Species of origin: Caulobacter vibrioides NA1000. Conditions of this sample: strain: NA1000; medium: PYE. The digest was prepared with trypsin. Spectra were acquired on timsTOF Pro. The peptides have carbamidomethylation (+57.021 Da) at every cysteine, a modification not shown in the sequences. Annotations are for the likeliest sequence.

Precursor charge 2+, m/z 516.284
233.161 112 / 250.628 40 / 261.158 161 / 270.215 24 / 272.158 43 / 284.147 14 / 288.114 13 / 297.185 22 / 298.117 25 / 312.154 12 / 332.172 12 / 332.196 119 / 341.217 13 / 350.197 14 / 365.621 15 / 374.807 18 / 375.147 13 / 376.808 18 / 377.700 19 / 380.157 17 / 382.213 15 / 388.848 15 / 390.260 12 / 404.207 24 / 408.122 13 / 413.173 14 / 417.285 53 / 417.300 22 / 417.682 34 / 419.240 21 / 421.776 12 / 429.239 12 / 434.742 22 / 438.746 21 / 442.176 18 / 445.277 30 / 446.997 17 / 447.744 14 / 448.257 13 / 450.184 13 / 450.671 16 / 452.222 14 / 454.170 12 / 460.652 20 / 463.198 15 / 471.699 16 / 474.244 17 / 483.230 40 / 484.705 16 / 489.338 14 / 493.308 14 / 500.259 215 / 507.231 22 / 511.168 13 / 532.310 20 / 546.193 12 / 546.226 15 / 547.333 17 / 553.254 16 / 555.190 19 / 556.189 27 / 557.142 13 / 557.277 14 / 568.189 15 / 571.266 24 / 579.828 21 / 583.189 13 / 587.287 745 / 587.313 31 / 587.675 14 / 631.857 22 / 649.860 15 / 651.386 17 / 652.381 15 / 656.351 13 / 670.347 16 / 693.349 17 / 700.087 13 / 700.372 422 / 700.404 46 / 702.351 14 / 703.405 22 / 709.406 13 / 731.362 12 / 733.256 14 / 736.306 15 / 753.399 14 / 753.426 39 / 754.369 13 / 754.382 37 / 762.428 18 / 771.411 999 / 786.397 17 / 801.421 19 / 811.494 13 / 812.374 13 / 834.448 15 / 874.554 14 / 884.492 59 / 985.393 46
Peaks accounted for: 500.259 (y4), 250.628 (y4^2), 587.287 (y5), 700.372 (y6), 771.411 (y7), 884.492 (y8), 261.158 (b2), 332.196 (b3), 445.277 (b4), 532.310 (b5), 483.230 (y4-NH3), 753.399 (y7-H2O), 754.382 (y7-NH3), 377.700 (y7-NH3^2), 233.161 (a2), 417.285 (a4), 272.158 (AIS internal)
Ranked matches:
* FLAISPNNR (confidence 99%)
Modifications: none
Calculated monoisotopic mass: 1030.5560 Da
Intensity explained: 68%
Bonds covered: 5 of 8
Protein: Glutathione S-transferase (CCNA_02516, A0A0H3CAQ4)
Taxon: Caulobacter vibrioides
Termini: one end was not made by the enzyme
Order not fixed by the main ion series: P6-R9